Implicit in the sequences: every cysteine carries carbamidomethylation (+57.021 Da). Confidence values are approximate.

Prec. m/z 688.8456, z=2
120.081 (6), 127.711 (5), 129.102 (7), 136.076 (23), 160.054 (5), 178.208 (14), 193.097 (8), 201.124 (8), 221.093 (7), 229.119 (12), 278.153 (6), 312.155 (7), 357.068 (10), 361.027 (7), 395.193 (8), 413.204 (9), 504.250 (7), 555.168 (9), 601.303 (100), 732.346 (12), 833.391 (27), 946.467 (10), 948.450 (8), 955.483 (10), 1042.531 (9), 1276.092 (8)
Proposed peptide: LDTTLTMPPEMK (99%)
PTMs: none
Molecular formula: C59H101N13O20S2
Theoretical neutral mass: 1375.6727 Da
Error: +2.8 ppm
Matched intensity: 60%
Bonds covered: 7 of 11
Protein match: Uncharacterized protein LOC113505376 (LOC113505376, A0A7E5WTE1)
Taxon: Trichoplusia ni
Observed mass: 1375.677 Da
Order taken from the database: L1-D2, P9-E10, M11-K12
Annotation:
y5 601.303
y7 833.391
y6 732.346
b2 229.119
y8 946.467
b4-H2O 413.204
a2 201.124
y4 504.250
y1-H2O 129.102
b3-H2O 312.155
y2 278.153

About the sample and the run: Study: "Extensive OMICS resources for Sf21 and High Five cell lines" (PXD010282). Species listed for the study: Spodoptera frugiperda and Trichoplusia ni. Recorded for this sample: strain: High Five; material: cells; extract: tryptic peptides, high pH reversed-phase prefractionated; method: MaxQuant Andromeda peak list, HCD FTMS. Digest: trypsin. Fragment peaks have been charge-reduced to 1+ wherever their charge could be determined.